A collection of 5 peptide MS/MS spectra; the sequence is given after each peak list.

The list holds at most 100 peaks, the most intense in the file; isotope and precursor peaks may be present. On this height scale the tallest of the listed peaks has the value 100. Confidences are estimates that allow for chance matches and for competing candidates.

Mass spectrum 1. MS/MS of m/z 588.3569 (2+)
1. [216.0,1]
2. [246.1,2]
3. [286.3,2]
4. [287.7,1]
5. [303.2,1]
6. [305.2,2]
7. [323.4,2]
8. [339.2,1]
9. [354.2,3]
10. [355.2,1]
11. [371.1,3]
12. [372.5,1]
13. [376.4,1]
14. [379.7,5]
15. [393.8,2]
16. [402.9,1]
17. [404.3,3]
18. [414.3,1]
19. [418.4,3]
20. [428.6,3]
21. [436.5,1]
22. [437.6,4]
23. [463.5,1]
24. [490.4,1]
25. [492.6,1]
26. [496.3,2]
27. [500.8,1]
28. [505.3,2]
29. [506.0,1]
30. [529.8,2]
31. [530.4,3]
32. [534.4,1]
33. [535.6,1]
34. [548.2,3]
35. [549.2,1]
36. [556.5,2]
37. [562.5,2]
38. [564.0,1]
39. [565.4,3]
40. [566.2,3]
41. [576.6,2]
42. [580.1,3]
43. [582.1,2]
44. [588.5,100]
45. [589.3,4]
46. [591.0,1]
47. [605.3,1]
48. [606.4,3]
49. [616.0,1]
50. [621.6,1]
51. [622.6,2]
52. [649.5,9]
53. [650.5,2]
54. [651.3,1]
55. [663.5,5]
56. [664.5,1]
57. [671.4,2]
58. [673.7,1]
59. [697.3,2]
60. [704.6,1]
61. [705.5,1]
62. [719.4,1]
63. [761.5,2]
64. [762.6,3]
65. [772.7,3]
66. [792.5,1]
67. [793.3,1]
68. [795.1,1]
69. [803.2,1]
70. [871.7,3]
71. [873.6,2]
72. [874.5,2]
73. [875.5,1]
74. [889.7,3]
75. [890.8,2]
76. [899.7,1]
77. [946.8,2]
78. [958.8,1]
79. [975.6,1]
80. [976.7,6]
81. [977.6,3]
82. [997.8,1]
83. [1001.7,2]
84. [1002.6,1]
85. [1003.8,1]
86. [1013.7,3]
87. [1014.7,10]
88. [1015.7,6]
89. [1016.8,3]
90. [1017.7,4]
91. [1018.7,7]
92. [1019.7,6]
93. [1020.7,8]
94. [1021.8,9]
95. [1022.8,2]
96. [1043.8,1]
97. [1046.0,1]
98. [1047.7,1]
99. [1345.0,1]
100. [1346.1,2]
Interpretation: (+304.21)-VTASPLQR
Reliability: 90%
Chemical formula: C45[13C]7H91N13[15N]2O15; Monoisotopic mass: 1174.6995 Da; Source protein: Peroxisomal 2,4-dienoyl-CoA reductase [(3E)-enoyl-CoA-producing] (DECR2, Q9NUI1); Order not shown by the fragments: P5-L6
Fragment annotation:
303.2 → y2
376.4 → a1
404.3 → b1
496.3 → y4-NH3
505.3 → b2
548.2 → a3
576.6 → b3
663.5 → b4
664.5 → b4 iso1
671.4 → y6
873.6 → b6
1001.7 → b7
1002.6 → b7 iso1

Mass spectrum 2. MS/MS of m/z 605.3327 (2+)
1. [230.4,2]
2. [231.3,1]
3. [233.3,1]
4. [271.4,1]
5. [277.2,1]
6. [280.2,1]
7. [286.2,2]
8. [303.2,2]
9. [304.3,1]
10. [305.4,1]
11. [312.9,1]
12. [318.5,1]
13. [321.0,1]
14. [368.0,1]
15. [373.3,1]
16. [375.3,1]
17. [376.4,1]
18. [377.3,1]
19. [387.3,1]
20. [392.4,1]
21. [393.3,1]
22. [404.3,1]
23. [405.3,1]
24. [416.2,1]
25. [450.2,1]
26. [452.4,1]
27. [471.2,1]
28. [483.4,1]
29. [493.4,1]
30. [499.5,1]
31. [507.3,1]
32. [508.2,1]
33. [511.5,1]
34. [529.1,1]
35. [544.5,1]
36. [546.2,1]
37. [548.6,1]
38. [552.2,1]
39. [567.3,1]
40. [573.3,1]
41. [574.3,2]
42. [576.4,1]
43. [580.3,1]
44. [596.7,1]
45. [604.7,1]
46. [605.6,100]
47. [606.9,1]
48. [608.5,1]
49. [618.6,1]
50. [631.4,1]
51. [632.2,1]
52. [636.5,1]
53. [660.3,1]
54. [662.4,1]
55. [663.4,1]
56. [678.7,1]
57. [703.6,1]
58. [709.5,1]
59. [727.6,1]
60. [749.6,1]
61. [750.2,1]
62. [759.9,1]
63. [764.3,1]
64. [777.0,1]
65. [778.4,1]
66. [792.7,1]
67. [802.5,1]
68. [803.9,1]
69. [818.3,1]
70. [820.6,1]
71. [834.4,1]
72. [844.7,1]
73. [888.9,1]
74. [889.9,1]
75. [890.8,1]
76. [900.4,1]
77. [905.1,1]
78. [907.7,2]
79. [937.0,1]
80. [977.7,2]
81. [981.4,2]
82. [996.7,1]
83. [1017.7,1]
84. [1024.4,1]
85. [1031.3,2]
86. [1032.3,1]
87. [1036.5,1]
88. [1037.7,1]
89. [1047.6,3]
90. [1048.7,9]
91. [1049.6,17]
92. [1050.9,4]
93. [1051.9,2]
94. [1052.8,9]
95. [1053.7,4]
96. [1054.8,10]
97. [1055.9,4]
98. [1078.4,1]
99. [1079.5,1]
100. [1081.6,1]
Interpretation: (+304.21)-AMEIASQR
Reliability: 90%
Chemical formula: C44[13C]7H89N13[15N]2O16S; Monoisotopic mass: 1208.6508 Da; Source protein: Serine/threonine-protein kinase RIO1 (RIOK1, Q9BRS2); Order not shown by the fragments: M2-E3, Q7-R8
Fragment annotation:
286.2 → y2-NH3
303.2 → y2
376.4 → b1
574.3 → y5
608.5 → a3
636.5 → b3
749.6 → b4
802.5 → b5-H2O
820.6 → b5
907.7 → b6
1017.7 → b7-H2O

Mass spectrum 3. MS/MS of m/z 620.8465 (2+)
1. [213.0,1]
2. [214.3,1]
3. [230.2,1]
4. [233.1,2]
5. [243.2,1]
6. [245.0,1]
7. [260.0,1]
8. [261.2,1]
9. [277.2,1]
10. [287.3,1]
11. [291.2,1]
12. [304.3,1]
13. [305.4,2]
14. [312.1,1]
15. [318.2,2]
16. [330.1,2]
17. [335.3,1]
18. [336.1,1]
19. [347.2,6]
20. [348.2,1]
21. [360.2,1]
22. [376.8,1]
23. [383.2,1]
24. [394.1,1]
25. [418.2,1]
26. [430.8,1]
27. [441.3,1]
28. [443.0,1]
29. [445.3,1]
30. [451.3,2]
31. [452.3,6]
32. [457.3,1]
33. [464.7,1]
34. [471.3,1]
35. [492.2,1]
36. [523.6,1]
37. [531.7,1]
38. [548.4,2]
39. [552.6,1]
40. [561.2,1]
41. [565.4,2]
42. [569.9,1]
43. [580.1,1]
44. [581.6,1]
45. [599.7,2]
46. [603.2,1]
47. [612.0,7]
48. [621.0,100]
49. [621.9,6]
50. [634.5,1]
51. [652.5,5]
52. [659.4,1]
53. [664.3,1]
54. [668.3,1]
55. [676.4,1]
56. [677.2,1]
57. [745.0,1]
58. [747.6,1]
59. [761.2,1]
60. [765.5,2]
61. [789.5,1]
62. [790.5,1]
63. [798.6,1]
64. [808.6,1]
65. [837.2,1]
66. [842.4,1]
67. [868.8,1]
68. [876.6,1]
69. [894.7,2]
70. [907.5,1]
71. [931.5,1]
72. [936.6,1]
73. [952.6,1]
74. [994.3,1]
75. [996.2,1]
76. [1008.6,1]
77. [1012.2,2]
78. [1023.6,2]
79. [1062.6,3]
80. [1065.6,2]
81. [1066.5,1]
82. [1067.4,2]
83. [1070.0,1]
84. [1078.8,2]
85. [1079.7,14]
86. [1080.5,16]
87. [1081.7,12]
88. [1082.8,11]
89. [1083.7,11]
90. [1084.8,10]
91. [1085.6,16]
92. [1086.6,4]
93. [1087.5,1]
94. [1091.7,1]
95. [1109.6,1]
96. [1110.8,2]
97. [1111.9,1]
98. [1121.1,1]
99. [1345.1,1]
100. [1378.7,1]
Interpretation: (+304.21)-FLSLEGDR
Reliability: 90%
Chemical formula: C49[13C]7H90N12[15N]2O17; Monoisotopic mass: 1239.6784 Da; Source protein: Inhibitor of nuclear factor kappa-B kinase-interacting protein (IKBIP, Q70UQ0); Order not shown by the fragments: G6-R8
Fragment annotation:
330.1 → y3-NH3
347.2 → y3
452.3 → b1
548.4 → b2-NH3
565.4 → b2
612.0 → precursor-H2O²⁺
634.5 → b3-H2O
652.5 → b3
659.4 → y6-NH3
676.4 → y6
765.5 → b4
789.5 → y7
876.6 → b5-H2O
894.7 → b5

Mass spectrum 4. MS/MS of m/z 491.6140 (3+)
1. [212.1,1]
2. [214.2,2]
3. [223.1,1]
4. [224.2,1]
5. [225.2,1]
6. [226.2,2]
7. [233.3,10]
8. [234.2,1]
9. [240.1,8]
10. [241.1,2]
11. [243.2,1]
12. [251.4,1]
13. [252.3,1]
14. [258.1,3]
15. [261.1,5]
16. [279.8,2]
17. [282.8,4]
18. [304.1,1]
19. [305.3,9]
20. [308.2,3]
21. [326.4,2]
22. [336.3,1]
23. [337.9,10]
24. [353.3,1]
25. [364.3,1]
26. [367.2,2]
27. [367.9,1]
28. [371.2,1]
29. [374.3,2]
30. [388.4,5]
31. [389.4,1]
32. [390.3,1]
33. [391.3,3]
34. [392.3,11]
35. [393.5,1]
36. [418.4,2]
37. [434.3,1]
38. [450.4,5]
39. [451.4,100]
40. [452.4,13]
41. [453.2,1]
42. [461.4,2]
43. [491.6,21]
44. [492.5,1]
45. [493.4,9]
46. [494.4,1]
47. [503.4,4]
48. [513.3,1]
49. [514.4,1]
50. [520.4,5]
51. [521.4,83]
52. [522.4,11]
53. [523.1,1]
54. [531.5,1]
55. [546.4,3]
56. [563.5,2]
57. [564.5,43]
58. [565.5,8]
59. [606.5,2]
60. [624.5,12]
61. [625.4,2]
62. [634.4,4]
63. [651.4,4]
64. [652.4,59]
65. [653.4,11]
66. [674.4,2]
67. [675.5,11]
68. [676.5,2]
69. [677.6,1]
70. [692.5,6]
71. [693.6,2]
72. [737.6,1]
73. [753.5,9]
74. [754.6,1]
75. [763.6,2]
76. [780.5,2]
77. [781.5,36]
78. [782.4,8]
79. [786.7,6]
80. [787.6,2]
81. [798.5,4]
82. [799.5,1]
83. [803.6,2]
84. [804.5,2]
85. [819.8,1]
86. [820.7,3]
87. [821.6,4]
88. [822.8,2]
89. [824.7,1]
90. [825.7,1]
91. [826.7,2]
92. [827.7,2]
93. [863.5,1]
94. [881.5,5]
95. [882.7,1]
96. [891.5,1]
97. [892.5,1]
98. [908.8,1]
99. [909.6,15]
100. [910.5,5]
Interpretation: (+304.21)-SEMEQLK(+304.21)
Reliability: 99%
Chemical formula: C51[13C]14H111N11[15N]4O20S; Monoisotopic mass: 1471.8202 Da; Order not shown by the fragments: none
Fragment annotation:
282.8 → y2²⁺
391.3 → b4²⁺
392.3 → b1
393.5 → b1 iso1
451.4 → y1
452.4 → y1 iso1
521.4 → b2
522.4 → b2 iso1
564.5 → y2
565.5 → y2 iso1
624.5 → a3
634.4 → b3-H2O
652.4 → b3
653.4 → b3 iso1
675.5 → y3-NH3
676.5 → y3-NH3 iso1
692.5 → y3
693.6 → y3 iso1
781.5 → b4
782.4 → b4 iso1
821.6 → y4
909.6 → b5
910.5 → b5 iso1

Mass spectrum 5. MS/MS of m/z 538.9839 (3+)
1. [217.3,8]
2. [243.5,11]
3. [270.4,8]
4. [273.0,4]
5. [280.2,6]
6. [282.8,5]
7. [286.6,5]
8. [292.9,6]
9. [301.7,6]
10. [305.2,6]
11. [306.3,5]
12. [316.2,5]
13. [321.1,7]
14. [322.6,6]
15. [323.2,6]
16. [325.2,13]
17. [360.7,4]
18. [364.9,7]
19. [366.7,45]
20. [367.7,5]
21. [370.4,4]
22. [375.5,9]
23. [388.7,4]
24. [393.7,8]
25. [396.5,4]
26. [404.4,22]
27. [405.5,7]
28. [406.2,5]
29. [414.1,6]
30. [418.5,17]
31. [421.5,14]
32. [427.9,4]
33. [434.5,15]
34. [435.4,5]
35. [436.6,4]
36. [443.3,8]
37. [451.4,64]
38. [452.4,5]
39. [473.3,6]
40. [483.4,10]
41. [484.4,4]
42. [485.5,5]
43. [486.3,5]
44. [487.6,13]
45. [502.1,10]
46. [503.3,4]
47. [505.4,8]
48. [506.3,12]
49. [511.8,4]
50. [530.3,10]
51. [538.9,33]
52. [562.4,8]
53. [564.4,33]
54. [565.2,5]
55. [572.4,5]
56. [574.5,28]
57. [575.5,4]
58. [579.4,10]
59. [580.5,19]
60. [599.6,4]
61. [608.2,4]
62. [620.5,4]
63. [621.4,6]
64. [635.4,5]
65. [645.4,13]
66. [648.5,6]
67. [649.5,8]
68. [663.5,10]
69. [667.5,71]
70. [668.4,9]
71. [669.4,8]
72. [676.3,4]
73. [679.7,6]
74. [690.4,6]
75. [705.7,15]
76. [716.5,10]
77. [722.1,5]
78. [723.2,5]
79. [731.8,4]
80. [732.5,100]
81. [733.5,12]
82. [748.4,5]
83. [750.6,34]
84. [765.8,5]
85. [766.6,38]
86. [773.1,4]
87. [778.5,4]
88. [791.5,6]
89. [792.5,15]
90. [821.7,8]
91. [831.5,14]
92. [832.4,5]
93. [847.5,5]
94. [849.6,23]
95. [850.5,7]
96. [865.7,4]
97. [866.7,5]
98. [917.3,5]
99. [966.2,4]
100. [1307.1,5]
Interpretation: (+304.21)-VC(+57.02)VSVVSEK(+304.21)
Reliability: 99%
Chemical formula: C58[13C]14H125N13[15N]4O21S; Monoisotopic mass: 1613.9308 Da; Source protein: Mediator of RNA polymerase II transcription subunit 16 (MED16, Q9Y2X0); Order not shown by the fragments: none
Fragment annotation:
366.7 → b4-H2O²⁺
404.4 → b1
405.5 → b1 iso1
434.5 → y1-NH3
435.4 → y1-NH3 iso1
451.4 → y1
452.4 → y1 iso1
564.4 → b2
580.5 → y2
635.4 → a3
645.4 → b3-H2O
649.5 → y3-H2O
663.5 → b3
667.5 → y3
668.4 → y3 iso1
732.5 → b4-H2O
733.5 → b4-H2O iso1
750.6 → b4
766.6 → y4
831.5 → b5-H2O
832.4 → b5-H2O iso1
849.6 → b5
850.5 → b5 iso1
865.7 → y5

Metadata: The sample was taken from Homo sapiens. The study examines how oxidative stress triggers dynein-driven perinuclear clustering of organelles and whether this changes dynein's protein interactions. Dynein was immunoprecipitated from human cells under oxidative stress and control conditions, and co-precipitated proteins were quantified by TMT multiplexing. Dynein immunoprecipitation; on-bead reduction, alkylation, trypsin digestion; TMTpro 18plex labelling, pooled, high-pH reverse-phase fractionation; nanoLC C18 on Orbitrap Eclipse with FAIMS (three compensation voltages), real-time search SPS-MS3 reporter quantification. The proteins underwent trypsin digestion. Note that the data were acquired on Orbitrap Eclipse with HCD fragmentation. Low-resolution MS/MS; allow 0.5 m/z on fragment masses.